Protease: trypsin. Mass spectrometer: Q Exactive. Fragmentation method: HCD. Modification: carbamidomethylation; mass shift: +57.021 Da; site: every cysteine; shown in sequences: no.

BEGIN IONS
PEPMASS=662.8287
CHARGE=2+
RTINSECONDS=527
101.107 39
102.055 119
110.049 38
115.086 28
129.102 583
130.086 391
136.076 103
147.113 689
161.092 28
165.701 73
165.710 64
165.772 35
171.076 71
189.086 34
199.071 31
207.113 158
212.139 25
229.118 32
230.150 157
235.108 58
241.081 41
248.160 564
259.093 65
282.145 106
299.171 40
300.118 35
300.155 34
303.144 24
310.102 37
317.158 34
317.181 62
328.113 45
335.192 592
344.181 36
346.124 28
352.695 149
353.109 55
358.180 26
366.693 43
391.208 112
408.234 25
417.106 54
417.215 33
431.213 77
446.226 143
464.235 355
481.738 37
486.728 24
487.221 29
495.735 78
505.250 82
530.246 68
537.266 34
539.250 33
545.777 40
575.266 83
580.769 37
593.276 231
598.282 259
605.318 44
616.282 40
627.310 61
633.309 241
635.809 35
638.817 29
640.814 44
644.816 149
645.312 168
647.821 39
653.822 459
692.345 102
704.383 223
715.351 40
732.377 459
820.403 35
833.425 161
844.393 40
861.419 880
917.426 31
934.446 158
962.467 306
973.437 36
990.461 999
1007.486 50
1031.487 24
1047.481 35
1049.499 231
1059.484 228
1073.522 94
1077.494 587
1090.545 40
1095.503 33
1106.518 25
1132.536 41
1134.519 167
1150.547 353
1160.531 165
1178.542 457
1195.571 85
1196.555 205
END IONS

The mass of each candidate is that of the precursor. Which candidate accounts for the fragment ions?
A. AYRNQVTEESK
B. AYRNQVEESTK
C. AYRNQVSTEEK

Final answer: B, AYRNQVEESTK.

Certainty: confident
Matched peaks: imm K at 101.11, imm E at 102.06, y1-H2O at 129.10, y1-NH3 at 130.09, imm Y at 136.08, y1 at 147.11, internal ST-CO at 161.09, internal ST-H2O at 171.08, internal ST at 189.09, a2 at 207.11, internal VE at 229.12, y2-H2O at 230.15, b2 at 235.11, internal EE-H2O at 241.08, y2 at 248.16, internal EE at 259.09, b5^2 at 317.16, y3-H2O at 317.18, internal EES-H2O at 328.11, y3 at 335.19, internal EES at 346.12, b6-NH3^2 at 358.18, b6^2 at 366.69, b3 at 391.21, b7^2 at 431.21, y4-H2O at 446.23, y4 at 464.24, b8-H2O^2 at 486.73, b8-NH3^2 at 487.22, b8^2 at 495.74, b4 at 505.25, b9-H2O^2 at 530.25, y9-NH3^2 at 537.27, b9^2 at 539.25, y9^2 at 545.78, y5-H2O at 575.27, b10-H2O^2 at 580.77, y5 at 593.28, a5 at 605.32, b5-NH3 at 616.28, y10^2 at 627.31, b5 at 633.31, p-H2O^2 at 653.82, y6 at 692.35, a6 at 704.38, b6-NH3 at 715.35, b6 at 732.38, y7 at 820.40, a7 at 833.43, b7-NH3 at 844.39, b7 at 861.42, y8-NH3 at 917.43, y8 at 934.45, a8 at 962.47, b8-NH3 at 973.44, b8 at 990.46, a9 at 1049.50, b9-H2O at 1059.48, y9-NH3 at 1073.52, b9 at 1077.49, y9 at 1090.55, a10 at 1150.55, b10-H2O at 1160.53, b10 at 1178.54